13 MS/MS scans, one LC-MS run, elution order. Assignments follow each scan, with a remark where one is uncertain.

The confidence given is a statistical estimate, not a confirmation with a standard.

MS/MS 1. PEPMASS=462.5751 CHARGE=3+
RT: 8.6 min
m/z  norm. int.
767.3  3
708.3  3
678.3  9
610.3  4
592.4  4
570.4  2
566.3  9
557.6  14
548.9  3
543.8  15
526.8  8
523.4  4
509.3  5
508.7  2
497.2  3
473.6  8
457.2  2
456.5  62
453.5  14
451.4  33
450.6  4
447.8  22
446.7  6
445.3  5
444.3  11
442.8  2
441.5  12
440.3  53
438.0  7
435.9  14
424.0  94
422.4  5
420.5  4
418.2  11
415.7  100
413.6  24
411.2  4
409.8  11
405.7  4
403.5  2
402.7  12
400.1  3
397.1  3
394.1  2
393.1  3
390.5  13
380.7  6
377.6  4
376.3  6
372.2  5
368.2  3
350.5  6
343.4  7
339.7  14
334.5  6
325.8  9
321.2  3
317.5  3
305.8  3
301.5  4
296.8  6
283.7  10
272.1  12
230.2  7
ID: [TMT6plex]-ITPHTS[Phospho]PAPR, toss-up
Peaks accounted for: y2 +PR (272.1) | y4 +PA (440.3) | y6 +TS[Phospho] (708.3) | b2 +[TMT6plex]-IT (444.3) | b4 +PH (678.3) | b4^2+ (339.7) | b5^2+ +T (390.5) | y6-H3PO4 (610.3) | b9-H3PO4^2+ or b8^2+ (557.6) | precursor-H2O^3+ (456.5) | y4 M+1 (441.5)

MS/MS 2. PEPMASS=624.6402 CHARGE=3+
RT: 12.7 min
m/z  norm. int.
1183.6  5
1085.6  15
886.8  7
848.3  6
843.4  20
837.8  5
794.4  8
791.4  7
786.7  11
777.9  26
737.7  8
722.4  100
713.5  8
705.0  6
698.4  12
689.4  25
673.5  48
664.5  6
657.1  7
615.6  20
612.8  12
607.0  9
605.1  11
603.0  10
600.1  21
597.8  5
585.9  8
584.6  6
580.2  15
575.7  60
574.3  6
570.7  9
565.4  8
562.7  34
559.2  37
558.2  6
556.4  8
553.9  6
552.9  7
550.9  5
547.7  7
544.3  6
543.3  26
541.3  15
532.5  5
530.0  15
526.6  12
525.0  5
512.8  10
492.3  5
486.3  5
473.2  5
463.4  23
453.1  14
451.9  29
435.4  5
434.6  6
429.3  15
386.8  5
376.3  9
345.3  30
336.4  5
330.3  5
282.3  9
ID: no reliable match

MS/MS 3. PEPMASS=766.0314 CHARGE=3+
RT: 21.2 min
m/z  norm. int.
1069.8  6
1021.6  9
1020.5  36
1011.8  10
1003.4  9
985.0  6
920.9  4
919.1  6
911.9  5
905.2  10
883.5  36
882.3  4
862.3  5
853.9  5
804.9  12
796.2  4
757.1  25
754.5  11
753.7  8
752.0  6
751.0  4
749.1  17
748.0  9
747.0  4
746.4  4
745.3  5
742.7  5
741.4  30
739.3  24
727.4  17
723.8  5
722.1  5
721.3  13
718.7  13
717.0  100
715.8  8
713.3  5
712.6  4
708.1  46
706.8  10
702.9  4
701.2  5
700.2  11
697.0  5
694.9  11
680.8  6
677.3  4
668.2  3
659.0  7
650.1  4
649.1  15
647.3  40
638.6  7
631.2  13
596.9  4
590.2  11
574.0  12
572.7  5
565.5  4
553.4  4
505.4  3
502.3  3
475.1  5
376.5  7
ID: [TMT6plex]-MNDS[Phospho]MDTSNK[TMT6plex]EEK[TMT6plex], very likely
Calculated monoisotopic mass: 2295.0732 Da
Intensity explained: 18%
From protein: Retinoblastoma-associated protein (RB1, P06400)
Peaks accounted for: y2 +EK[TMT6plex] (505.4) | y7^2+ (647.3) | y10^2+ +S[Phospho]MD (853.9) | b2 +[TMT6plex]-MN (475.1) | b3 +D (590.2) | b4 +S[Phospho] (757.1) | b6 +MD (1003.4) | y10-H3PO4^2+ (804.9) | b4-H2O (739.3)

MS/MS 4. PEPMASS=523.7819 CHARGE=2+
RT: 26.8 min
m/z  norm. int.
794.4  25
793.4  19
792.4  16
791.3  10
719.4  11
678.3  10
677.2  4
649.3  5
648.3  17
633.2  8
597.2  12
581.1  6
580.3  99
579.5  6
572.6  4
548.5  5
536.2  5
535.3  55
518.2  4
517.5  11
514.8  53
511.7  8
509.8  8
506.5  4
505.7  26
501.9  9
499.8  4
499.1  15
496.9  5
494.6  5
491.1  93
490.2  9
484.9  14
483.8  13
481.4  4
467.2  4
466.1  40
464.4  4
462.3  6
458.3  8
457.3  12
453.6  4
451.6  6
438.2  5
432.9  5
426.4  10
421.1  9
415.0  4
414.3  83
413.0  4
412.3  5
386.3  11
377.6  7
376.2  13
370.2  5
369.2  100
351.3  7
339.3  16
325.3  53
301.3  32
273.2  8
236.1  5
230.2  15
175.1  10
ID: [TMT6plex]-APS[Phospho]LPPR, very likely
Calculated monoisotopic mass: 1045.5524 Da
Intensity explained: 36%
From protein: AN1-type zinc finger protein 3 (ZFAND3, Q9H8U3)
Peaks accounted for: y1 +R (175.1) | y3 +PP (369.2) | y5^2+ +S[Phospho]L (325.3) | b1 +[TMT6plex]-A (301.3) | b4 +PS[Phospho]L (678.3) | y3-H2O (351.3) | y6-H3PO4 (648.3) | b4-H3PO4 (580.3) | b5-H3PO4 (677.2) | a1 (273.2) | precursor-H2O^2+ (514.8) | b4-H3PO4 M+1 (581.1)

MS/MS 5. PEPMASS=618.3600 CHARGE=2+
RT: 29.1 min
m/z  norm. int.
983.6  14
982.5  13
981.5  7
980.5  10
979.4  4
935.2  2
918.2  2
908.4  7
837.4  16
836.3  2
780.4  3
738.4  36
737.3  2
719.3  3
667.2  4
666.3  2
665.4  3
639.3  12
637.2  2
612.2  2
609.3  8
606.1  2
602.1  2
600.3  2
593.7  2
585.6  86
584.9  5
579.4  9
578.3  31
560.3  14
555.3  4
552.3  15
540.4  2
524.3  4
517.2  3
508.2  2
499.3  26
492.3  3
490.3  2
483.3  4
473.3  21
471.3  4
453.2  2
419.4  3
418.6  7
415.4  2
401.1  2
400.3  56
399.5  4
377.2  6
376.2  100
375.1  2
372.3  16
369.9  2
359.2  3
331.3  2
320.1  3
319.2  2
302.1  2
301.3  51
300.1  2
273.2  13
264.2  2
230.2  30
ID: [TMT6plex]-AVVS[Phospho]PPK[TMT6plex], likely
Peaks accounted for: y1 +K[TMT6plex] (376.2) | y2 +P (473.3) | y4 +S[Phospho]P (737.3) | b1 +[TMT6plex]-A (301.3) | b2 +V (400.3) | b3 +V (499.3) | y1-NH3 (359.2) | y3-H2O (552.3) | y4-H3PO4 (639.3) | y4-H2O (719.3) | y5-H3PO4 (738.4) | y6-H3PO4 (837.4) | b5-H3PO4 (665.4) | a1 (273.2) | a2 (372.3) | a3 (471.3) | precursor-H2O^2+ (609.3) | y1 M+1 (377.2) | b2 M+1 (401.1)

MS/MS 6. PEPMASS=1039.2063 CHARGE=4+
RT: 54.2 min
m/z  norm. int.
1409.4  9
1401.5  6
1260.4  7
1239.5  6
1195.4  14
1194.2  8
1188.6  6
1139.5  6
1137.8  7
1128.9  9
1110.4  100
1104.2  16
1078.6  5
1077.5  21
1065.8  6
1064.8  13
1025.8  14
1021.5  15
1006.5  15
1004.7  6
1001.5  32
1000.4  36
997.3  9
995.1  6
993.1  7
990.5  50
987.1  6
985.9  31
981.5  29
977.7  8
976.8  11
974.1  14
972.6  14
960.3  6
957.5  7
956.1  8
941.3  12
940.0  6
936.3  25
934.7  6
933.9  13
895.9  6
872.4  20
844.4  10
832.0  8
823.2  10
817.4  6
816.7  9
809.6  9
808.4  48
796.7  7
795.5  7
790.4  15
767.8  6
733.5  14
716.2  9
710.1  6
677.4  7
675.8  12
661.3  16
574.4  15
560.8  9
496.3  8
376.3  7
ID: no peptide assigned

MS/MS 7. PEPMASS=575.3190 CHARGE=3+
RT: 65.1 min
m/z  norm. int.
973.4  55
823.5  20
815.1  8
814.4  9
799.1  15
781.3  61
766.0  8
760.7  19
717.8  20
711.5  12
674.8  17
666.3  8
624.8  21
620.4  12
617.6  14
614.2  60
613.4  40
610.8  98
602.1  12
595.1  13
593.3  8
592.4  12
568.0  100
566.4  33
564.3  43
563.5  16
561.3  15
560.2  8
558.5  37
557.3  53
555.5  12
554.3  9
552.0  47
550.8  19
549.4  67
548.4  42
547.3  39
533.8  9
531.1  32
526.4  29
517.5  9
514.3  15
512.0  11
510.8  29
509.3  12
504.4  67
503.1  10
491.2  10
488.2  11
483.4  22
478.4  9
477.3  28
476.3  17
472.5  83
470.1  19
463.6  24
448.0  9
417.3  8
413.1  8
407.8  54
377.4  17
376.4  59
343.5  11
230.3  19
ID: [TMT6plex]-TIT[Phospho]GVPDNIQK[TMT6plex], long shot; else [TMT6plex]-T[Phospho]ITGVPDNIQK[TMT6plex], long shot
Same sequence; the site is what is uncertain.
Peaks accounted for, assuming the first: y1 +K[TMT6plex] (376.4) | y2 +Q (504.4) | y3 +I (617.6) | y6^2+ +PDN (472.5) | b5 (781.3) | b8^2+ +PDN (554.3) | b9^2+ +I (610.8) | b10^2+ +Q (674.8) | y1 M+1 (377.4)

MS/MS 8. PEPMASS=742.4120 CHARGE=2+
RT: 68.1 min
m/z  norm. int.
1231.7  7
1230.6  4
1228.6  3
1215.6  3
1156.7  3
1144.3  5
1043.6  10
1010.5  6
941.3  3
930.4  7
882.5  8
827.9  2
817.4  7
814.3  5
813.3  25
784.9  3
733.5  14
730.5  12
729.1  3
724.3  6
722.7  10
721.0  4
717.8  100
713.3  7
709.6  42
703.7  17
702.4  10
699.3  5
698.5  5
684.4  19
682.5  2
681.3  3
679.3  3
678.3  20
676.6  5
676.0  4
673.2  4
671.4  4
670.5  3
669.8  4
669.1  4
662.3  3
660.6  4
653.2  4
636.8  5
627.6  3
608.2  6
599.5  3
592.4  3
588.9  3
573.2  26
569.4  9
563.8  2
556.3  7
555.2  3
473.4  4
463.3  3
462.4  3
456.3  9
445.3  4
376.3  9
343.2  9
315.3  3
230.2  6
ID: [TMT6plex]-ILLEDQS[Phospho]K[TMT6plex], very likely
Calculated monoisotopic mass: 1482.8101 Da
Intensity explained: 28%
From protein: ATPase family AAA domain-containing protein 2B (ATAD2B, Q9ULI0)
Peaks accounted for: y1 +K[TMT6plex] (376.3) | y3 +QS[Phospho] (671.4) | b1 +[TMT6plex]-I (343.2) | b2 +L (456.3) | b3 +L (569.4) | b4 +E (698.5) | b5 +D (813.3) | y2-H3PO4 (445.3) | y3-H3PO4 (573.2) | y3-H2O (653.2) | y5-H3PO4 (817.4) | y6-H3PO4 (930.4) | y7-H3PO4 (1043.6) | a1 (315.3) | precursor-H2O^2+ (733.5) | b5 M+1 (814.3)

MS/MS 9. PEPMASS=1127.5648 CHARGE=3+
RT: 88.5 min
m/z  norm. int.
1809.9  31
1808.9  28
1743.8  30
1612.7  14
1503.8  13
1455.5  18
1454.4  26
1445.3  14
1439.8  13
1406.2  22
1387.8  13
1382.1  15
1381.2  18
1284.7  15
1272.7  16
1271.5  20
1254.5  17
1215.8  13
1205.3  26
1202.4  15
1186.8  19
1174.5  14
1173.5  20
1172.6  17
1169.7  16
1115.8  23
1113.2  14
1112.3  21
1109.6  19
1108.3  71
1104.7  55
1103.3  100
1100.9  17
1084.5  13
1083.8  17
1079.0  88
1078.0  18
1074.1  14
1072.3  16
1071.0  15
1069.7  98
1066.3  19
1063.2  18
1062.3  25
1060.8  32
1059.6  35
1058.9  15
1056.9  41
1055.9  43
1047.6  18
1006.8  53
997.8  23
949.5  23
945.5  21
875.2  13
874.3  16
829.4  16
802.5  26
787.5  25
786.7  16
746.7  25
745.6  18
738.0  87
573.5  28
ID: [TMT6plex]-SS[Phospho]K[TMT6plex]SAEDLTDGSYDDVLNAEQLQK[TMT6plex], long shot; else [TMT6plex]-SSK[TMT6plex]S[Phospho]AEDLTDGSYDDVLNAEQLQK[TMT6plex], long shot; else [TMT6plex]-S[Phospho]SK[TMT6plex]SAEDLTDGSYDDVLNAEQLQK[TMT6plex], long shot; else [TMT6plex]-SSK[TMT6plex]SAEDLT[Phospho]DGSYDDVLNAEQLQK[TMT6plex], long shot
Same sequence; the site is what is uncertain.
Peaks accounted for, assuming the first: y4 (745.6) | y5 +E (874.3) | y6 +A (945.5) | y7 +N (1059.6) | y8 +L (1172.6) | y9 +V (1271.5) | y14 (1808.9) | y17^2+ +LTD (1069.7) | b16^2+ (1104.7) | b7-H3PO4^2+ (573.5) | b10-H3PO4^2+ (738.0) | b11-NH3 (1612.7) | b15-H3PO4^2+ (1006.8) | b18-H3PO4^2+ (1169.7) | b19-H3PO4^2+ (1205.3) | b23-H3PO4^2+ (1454.4) | b15^2+ or b16-H3PO4^2+ (1055.9) | y14 M+1 (1809.9)

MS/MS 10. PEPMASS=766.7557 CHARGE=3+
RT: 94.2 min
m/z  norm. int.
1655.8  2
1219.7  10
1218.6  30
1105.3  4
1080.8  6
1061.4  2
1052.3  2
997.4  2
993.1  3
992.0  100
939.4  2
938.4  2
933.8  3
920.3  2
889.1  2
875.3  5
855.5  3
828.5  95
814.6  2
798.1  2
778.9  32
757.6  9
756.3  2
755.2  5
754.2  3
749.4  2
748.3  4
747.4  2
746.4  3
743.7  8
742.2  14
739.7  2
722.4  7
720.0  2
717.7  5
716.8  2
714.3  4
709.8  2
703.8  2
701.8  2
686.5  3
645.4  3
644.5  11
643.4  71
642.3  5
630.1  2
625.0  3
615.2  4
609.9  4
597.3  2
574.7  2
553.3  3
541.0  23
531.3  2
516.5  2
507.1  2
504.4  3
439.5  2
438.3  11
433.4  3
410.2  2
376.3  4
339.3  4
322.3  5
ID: [TMT6plex]-ATNESEDEIPQLVPIGK[TMT6plex], near certain
Calculated monoisotopic mass: 2297.2520 Da
Intensity explained: 56%
From protein: Ribosomal L1 domain-containing protein 1 (RSL1D1, O76021)
Peaks accounted for: y1 +K[TMT6plex] (376.3) | y2 +G (433.4) | y4 +PI (643.4) | y4^2+ (322.3) | y6 +LV (855.5) | y8 +PQ (1080.8) | y8^2+ (541.0) | y9^2+ +I (597.3) | b8 (1105.3) | b8^2+ (553.3) | b9 +I (1218.6) | b9^2+ (609.9) | b11^2+ +PQ (722.4) | b12^2+ +L (778.9) | b13 +V (1655.8) | b13^2+ (828.5) | b5-H2O (714.3) | y4 M+1 (644.5) | b9 M+1 (1219.7)

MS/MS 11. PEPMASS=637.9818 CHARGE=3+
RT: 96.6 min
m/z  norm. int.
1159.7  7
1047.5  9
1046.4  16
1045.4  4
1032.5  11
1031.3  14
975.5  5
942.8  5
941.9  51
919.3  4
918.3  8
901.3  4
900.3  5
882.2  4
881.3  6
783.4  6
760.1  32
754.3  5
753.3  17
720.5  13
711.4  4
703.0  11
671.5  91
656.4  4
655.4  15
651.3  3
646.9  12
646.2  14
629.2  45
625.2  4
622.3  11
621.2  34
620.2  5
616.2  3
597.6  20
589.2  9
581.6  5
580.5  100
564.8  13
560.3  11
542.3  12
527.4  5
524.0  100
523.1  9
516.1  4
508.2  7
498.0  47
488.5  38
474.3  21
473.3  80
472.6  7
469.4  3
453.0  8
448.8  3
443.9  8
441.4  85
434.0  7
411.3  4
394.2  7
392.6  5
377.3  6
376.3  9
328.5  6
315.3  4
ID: no reliable match

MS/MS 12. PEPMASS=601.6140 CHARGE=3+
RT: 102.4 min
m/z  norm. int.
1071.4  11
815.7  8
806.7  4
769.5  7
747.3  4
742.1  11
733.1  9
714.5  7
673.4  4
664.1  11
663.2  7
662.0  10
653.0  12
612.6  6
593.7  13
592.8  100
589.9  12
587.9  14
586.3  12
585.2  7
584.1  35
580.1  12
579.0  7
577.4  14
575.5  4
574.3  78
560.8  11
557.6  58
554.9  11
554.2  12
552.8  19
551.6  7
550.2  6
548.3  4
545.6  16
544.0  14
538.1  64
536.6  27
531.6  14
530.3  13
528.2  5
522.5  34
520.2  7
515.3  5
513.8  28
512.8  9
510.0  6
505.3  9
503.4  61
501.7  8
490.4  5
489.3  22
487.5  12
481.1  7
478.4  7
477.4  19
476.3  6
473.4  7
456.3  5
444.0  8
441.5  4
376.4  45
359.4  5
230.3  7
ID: [Acetyl]-MFC[Carbamidomethyl]VT[Phospho]PPELETK[TMT6plex], likely
Peaks accounted for: y1 +K[TMT6plex] (376.4) | y2 +T (477.4) | y6^2+ (473.4) | y8^2+ +T[Phospho]P (612.6) | y9^2+ +V (662.0) | y10^2+ +C[Carbamidomethyl] (742.1) | y11^2+ +F (815.7) | b3 +[Acetyl]-MFC[Carbamidomethyl] (481.1) | b4 +V (580.1) | b10^2+ (664.1) | b11^2+ +T (714.5) | y1-NH3 (359.4) | y7-H2O^2+ (512.8) | y9-H2O^2+ (653.0)

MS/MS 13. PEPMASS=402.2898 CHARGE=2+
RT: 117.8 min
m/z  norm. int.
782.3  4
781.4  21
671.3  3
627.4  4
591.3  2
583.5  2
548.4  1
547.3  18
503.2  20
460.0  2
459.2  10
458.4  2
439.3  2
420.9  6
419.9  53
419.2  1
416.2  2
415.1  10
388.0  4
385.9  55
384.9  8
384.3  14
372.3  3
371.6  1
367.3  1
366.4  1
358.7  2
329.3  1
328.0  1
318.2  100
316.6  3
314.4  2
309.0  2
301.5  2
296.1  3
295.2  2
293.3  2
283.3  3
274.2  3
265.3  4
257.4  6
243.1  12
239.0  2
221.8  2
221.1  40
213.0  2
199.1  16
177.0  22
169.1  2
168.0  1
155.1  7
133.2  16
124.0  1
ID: unidentified

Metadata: The sample analysed here came from Homo sapiens. Experimental condition: strain: HEK293T; material: cells; extract: phosphopeptide enrichment (Fe-NTA); fraction: 5. Digestion enzyme: trypsin. Fragmentation: CID; instrument: Orbitrap Fusion Lumos. Expect fragment mass errors of up to 0.5 m/z.